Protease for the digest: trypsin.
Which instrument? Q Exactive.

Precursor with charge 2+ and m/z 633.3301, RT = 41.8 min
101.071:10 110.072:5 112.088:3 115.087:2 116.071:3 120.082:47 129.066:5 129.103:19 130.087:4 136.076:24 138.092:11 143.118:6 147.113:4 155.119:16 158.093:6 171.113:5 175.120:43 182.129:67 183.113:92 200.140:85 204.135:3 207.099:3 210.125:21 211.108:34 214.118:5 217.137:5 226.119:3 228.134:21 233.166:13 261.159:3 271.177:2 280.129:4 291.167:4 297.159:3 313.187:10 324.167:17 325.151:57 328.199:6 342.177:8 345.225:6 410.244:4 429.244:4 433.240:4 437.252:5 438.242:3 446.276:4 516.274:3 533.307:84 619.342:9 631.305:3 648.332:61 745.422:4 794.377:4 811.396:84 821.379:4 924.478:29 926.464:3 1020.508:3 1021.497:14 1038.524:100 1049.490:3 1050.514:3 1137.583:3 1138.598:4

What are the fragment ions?
* 175.120 = y_1 +R
* 345.225 = y_3 +GI
* 446.276 = y_4 +T
* 533.307 = y_5 +S
* 648.332 = y_6 +D
* 811.396 = y_7 +Y
* 924.478 = y_8 +L
* 1038.524 = y_9 +N
* 1137.583 = y_10 +V
* 228.134 = b_2 +QV
* 342.177 = b_3 +N
* 158.093 = y_1-NH3
* 271.177 = y_2-NH3
* 328.199 = y_3-NH3
* 429.244 = y_4-NH3
* 516.274 = y_5-NH3
* 631.305 = y_6-NH3
* 794.377 = y_7-NH3
* 1020.508 = y_9-H2O
* 1021.497 = y_9-NH3
* 210.125 = b_2-H2O
* 211.108 = b_2-NH3
* 324.167 = b_3-H2O
* 325.151 = b_3-NH3
* 437.252 = b_4-H2O
* 438.242 = b_4-NH3
* 101.071 = a_1
* 200.140 = a_2
* 143.118 = GI-CO internal
* 171.113 = GI internal
* 214.118 = VN internal
* 112.088 = imm(R-NH3)
* 136.076 = imm(Y)

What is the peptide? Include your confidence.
{"QVNLYDSTGIR": "99%"}

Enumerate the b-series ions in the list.
b2 and b3.

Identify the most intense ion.
The ion y_9 accounts for m/z 1038.524: the last 9 residues (NLYDSTGIR), charge 1+.